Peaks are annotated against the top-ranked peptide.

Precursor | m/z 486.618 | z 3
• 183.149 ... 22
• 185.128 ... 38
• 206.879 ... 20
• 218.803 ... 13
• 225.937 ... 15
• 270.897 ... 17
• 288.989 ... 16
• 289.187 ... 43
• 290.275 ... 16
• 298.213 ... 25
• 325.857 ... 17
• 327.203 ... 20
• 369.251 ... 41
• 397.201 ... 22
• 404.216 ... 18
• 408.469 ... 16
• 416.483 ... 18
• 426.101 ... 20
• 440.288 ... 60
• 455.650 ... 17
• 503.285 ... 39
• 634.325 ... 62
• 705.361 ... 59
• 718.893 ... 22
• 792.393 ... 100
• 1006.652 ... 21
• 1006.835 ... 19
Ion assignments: 289.187 y3, 404.216 y4, 503.285 y5, 634.325 y6, 705.361 y7, 792.393 y8, 185.128 b2, 298.213 b3, 369.251 int AILA
Assignment: IAILAAISAMVDAAK - 0.99
PTMs: none | Molecular formula: C65H116N16O19S | Calculated mass: 1456.8323 Da | Protein: Elongation factor 3A (YEF3, P16521) | Location: 147-161 | Species: Saccharomyces cerevisiae | Observed mass: 1456.832 Da | Order not fixed by the main ion series: I1-A2, L4-I7, A13-K15

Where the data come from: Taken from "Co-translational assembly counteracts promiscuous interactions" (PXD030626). Organism(s): Saccharomyces cerevisiae. Sample conditions: material: affinity pull-down eluate. The peptides result from digestion with trypsin. Acquisition was done on Orbitrap Fusion Lumos. The software merged each recognised isotope cluster into one peak at charge 1.